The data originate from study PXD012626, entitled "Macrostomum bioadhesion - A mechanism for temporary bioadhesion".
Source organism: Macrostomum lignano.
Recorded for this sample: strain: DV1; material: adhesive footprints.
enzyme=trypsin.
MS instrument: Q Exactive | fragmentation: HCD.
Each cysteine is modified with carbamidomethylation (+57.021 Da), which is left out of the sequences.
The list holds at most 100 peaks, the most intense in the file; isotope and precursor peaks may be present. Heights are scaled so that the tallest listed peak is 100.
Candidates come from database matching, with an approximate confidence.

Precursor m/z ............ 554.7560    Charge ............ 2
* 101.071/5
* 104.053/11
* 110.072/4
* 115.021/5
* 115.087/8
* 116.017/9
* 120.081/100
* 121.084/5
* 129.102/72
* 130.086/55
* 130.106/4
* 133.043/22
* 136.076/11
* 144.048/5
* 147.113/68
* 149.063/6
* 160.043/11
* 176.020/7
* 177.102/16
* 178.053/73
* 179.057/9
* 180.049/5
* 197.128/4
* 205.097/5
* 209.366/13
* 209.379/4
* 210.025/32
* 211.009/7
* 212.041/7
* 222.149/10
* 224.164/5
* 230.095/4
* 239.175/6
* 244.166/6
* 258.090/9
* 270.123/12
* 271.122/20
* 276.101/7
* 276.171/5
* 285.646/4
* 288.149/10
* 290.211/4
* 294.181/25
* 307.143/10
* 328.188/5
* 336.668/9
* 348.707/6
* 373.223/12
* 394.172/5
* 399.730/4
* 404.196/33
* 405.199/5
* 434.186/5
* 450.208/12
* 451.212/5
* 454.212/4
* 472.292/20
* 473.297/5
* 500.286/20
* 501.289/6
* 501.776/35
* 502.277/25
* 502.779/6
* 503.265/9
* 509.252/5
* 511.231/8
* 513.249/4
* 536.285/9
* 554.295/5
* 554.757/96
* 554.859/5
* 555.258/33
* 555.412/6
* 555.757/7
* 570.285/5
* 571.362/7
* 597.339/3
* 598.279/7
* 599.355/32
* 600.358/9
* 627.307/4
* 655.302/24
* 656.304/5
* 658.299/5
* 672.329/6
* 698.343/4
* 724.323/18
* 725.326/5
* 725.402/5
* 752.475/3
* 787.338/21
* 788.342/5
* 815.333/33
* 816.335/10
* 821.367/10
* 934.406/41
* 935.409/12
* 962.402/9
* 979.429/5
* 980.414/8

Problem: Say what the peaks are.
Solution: 104.05 (M immonium), 120.08 (F immonium), 121.08 (F immonium 13C), 129.10 (y1-H2O+), 130.09 (y1-NH3+), 130.11 (y1-H2O+ 13C), 133.04 (C(cam) immonium), 136.08 (Y immonium), 147.11 (y1+), 271.12 (b2-NH3+), 276.17 (y2-H2O+), 288.15 (b2+), 294.18 (y2+), 434.19 (b3-NH3+), 454.21 (y3+), 511.23 (y4+), 554.76 (p++), 555.26 (p++ 13C), 555.76 (p++ 13C2), 570.29 (a4+), 598.28 (b4+), 627.31 (a5+), 655.30 (b5+), 656.30 (b5+ 13C), 658.30 (y5+), 787.34 (a6+), 788.34 (a6+ 13C), 815.33 (b6+), 816.34 (b6+ 13C), 821.37 (y6+), 934.41 (a7+), 935.41 (a7+ 13C), 962.40 (b7+)

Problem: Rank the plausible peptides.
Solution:
#1 MRYFGCFK [99%]

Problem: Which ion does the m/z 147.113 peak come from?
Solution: The m/z 147.113 peak is y1+, meaning the last residue (K), charge 1+.

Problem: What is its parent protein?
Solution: WSC domain-containing protein (BOX15_Mlig032065g1, A0A267G580), residues 447 to 454; number of other genes with the same peptide: 4.